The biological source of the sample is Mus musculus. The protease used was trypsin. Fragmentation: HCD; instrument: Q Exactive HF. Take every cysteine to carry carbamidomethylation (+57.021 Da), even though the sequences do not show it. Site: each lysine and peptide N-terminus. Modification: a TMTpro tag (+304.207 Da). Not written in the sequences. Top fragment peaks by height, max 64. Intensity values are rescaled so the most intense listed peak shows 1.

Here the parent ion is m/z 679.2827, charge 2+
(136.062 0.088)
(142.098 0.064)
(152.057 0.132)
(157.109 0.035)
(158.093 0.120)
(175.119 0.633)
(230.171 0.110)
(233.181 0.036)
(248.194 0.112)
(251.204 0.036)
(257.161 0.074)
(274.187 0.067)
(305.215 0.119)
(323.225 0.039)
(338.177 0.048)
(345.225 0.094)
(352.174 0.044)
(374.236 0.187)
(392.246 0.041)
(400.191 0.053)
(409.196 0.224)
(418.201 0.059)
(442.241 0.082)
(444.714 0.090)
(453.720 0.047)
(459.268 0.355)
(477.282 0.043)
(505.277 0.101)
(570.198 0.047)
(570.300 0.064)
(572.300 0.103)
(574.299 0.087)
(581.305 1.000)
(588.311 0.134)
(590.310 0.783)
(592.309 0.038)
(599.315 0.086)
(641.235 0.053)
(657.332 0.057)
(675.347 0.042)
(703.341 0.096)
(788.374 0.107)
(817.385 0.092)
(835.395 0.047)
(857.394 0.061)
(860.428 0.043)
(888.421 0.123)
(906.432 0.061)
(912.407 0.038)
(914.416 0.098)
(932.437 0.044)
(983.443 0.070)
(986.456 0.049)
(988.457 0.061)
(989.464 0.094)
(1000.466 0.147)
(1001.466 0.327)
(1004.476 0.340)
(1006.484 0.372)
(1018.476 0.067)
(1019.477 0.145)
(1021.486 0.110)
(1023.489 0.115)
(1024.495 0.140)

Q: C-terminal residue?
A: R, that is, arginine.

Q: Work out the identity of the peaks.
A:
mz,ion
175.119,y1 +R
274.187,y2 +V
345.225,y3 +A
459.268,y4 +N
588.311,y5 +E
157.109,y1-18
158.093,y1-17
257.161,y2-17
442.241,y4-17
570.300,y5-18
657.332,y6-98
788.374,y7-98
505.277,b2-98
305.215,intact tag

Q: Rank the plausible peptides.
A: S(ph)MS(ph)ENAVR
Confidence: confident

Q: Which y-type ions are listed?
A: y1, y2, y3, y4 and y5.